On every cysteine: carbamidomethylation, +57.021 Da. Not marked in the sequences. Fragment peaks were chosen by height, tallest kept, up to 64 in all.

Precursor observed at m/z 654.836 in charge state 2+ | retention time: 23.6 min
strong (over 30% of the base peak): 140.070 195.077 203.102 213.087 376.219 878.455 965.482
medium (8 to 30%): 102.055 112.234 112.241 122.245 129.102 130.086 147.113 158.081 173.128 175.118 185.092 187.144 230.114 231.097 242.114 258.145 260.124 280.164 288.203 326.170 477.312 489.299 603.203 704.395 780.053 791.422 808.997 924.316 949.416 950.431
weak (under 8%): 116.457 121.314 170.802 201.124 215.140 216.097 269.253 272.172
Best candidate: ETLSSSNTITQK
Assignment confidence: 70%
Other possibilities: ETISSSNTITQK - 25%
Mass alone cannot separate the I and L versions.
Assigned peaks for the first candidate:
- y1, 147.11
- y3, 376.22
- y4, 489.30
- y6, 704.40
- y7, 791.42
- y8, 878.46
- y9, 965.48
- b2, 231.10
- y1-H2O, 129.10
- y1-NH3, 130.09
- y2-NH3, 258.15
- b2-H2O, 213.09
- b3-H2O, 326.17
- a1, 102.06
- a2, 203.10
- internal LS-CO, 173.13
- internal TL-CO, 187.14
- internal LS, 201.12
- internal TL, 215.14
- internal NT, 216.10
- internal TQ, 230.11

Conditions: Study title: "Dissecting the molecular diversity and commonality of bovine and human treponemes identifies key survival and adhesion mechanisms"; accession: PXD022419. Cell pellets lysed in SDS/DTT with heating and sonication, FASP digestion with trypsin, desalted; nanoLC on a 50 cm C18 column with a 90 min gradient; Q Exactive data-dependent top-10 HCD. Experimental condition: organism: Treponema pedis; material: cell pellet. The protease here was trypsin. Spectra were acquired on Q Exactive.